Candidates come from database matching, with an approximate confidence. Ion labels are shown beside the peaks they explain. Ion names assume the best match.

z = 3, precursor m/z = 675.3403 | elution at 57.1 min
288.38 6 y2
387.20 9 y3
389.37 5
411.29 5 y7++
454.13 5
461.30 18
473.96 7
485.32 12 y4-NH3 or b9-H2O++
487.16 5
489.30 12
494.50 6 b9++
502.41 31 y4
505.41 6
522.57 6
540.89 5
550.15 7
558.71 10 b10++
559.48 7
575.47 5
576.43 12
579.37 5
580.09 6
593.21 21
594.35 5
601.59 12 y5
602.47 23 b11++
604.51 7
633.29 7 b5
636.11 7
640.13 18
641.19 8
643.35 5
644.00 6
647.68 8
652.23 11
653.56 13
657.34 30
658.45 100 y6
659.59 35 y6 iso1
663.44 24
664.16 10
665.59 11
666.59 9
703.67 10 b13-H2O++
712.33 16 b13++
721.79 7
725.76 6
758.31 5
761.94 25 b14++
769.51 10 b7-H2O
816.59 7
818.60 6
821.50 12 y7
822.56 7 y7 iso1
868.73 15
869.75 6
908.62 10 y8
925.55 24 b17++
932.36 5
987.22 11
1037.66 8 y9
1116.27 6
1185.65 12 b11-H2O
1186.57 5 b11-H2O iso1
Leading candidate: TPFTWGPTVESYGVDVLR
Probability: 0.99
Mods: none; Monoisotopic mass: 2023.0051 Da; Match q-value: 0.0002; Precursor neutral mass: 2022.999 Da; Residues whose order the peaks leave open: T1-W5, G6-V9

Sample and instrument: Biological source: Verticillium longisporum. Sample conditions: strain: Vl43; material: culture supernatant (exoproteome); medium: simulated xylem medium; time: 4 days in test medium after 4 days pre-culture. Proteins were proteolysed with trypsin. Instrument used: LTQ Orbitrap Velos. Fragmentation used: CID. Fragments were measured at unit resolution, so match them within 0.5 m/z.